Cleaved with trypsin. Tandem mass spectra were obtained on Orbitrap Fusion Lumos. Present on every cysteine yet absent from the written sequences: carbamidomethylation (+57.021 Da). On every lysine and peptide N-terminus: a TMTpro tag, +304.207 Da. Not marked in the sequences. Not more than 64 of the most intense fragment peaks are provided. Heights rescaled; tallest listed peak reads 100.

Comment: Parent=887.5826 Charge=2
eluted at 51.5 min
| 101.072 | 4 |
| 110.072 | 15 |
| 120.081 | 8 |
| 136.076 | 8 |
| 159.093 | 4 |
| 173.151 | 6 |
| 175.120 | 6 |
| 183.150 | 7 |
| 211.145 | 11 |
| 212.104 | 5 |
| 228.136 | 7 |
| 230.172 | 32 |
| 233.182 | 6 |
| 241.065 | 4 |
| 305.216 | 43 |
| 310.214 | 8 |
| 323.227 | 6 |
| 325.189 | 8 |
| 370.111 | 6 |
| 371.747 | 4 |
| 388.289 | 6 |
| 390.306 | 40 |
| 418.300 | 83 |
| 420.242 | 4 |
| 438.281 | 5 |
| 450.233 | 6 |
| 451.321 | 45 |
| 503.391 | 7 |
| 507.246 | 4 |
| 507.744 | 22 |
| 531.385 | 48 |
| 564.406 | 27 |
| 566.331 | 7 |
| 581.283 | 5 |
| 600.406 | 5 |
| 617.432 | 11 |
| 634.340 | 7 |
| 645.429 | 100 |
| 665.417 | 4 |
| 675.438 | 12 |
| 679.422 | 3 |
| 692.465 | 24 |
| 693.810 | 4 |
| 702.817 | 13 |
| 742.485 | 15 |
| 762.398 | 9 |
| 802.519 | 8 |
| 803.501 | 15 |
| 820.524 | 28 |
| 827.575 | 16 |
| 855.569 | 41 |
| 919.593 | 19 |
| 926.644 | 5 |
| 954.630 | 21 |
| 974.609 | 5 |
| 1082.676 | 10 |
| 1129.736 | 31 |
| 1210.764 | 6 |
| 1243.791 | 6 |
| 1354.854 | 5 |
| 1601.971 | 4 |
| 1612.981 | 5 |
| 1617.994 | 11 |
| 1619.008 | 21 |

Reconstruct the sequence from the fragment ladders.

Precursor at m/z 887.5826 and 2+, hence neutral mass 1773.151 Da.

Take water plus a proton (19.018) as the start and read the y series from the C-terminus:
y1 451.321: +432.303 = K(+304.21)
y2 564.406: +113.085 = L/I
y3 692.465: +128.059 = Q
y4 820.524: +128.059 = Q
y5 919.593: +99.069 = V
y7 1129.736: +210.143 = a gap that fits L/I + P (order open)
Between the last y ion and the whole peptide (MH+): 644.42 = residues left unassigned

Take a proton (1.007) as the start and read the b series from the N-terminus:
b1 418.300: +417.293 = L/I with the terminal +304.21
b2 531.385: +113.085 = L/I
b3 645.429: +114.044 = N
b4 742.485: +97.056 = P
b5 855.569: +113.084 = L/I
b6 954.630: +99.061 = V
b8 1210.764: +256.134 = a mass that would fit Q + Q
Last b -> MH+ - H2O (whole peptide): 545.38 = a gap that fits K(+304.21) + L/I (order open)

Result: LLNPLVQQLK, 1773.137 Da (calculated). Caveat: nothing in these steps tells L from I.

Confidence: confident
Fragment ions: [(645.429, "b3"), (418.300, "b1"), (531.385, "b2"), (451.321, "y1"), (305.216, "intact tag"), (855.569, "b5"), (390.306, "a1"), (1129.736, "y7"), (820.524, "y4"), (564.406, "y2"), (692.465, "y3"), (954.630, "b6"), (919.593, "y5"), (827.575, "a5"), (742.485, "b4"), (803.501, "y4-NH3"), (675.438, "y3-NH3"), (211.145, "int. PL"), (617.432, "a3"), (802.519, "y4-H2O"), (310.214, "int. PLV"), (325.189, "int. LNP"), (503.391, "a2"), (183.150, "int. PL-CO"), (228.136, "int. LN"), (566.331, "int. PLVQQ"), (1210.764, "b8"), (212.104, "int. NP"), (926.644, "a6"), (101.072, "imm(Q)"), (679.422, "int. PLVQQL")]